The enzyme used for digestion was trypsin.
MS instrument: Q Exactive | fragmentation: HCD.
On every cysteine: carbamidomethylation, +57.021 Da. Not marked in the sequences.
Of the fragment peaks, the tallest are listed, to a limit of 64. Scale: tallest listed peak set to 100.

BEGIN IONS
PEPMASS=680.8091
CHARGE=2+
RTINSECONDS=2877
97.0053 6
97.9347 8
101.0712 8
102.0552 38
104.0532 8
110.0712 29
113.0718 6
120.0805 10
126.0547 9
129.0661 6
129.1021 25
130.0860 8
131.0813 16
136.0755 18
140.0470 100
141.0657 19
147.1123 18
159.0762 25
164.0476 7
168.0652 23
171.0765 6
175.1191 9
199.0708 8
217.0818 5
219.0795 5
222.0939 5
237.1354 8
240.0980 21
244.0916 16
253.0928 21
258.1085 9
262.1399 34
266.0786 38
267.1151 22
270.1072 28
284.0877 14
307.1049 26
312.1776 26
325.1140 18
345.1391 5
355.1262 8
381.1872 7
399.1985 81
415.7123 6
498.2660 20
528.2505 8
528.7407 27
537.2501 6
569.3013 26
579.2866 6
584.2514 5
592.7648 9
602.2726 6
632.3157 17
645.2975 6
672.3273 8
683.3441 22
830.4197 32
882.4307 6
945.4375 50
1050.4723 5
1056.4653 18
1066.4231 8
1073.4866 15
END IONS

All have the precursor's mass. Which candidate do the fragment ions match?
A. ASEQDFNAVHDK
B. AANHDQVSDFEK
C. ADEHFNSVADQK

Candidate A: ASEQDFNAVHDK. Matching the b and y ions to the spectrum gives 13 for A, 2 for B and 3 for C.

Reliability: very strong
Assigned peaks: 101.0712 imm(Q) | 102.0552 imm(E) | 110.0712 imm(H) | 120.0805 imm(F) | 129.1021 y1-H2O | 130.0860 y1-NH3 | 131.0813 a2 | 141.0657 b2-H2O | 147.1123 y1 | 159.0762 b2 | 199.0708 int. SE-H2O | 217.0818 int. SE | 237.1354 int. VH | 240.0980 int. EQ-H2O | 244.0916 int. QD | 253.0928 int. HD | 258.1085 int. EQ | 262.1399 y2 | 270.1072 b3-H2O | 345.1391 int. SEQ | 381.1872 y3-H2O | 399.1985 y3 | 415.7123 y7 2+ | 498.2660 y4 | 528.2505 y9-H2O 2+ | 528.7407 y9-NH3 2+ | 537.2501 y9 2+ | 569.3013 y5 | 592.7648 y10-H2O 2+ | 645.2975 y11 2+ | 683.3441 y6 | 830.4197 y7 | 945.4375 y8 | 1056.4653 y9-NH3 | 1073.4866 y9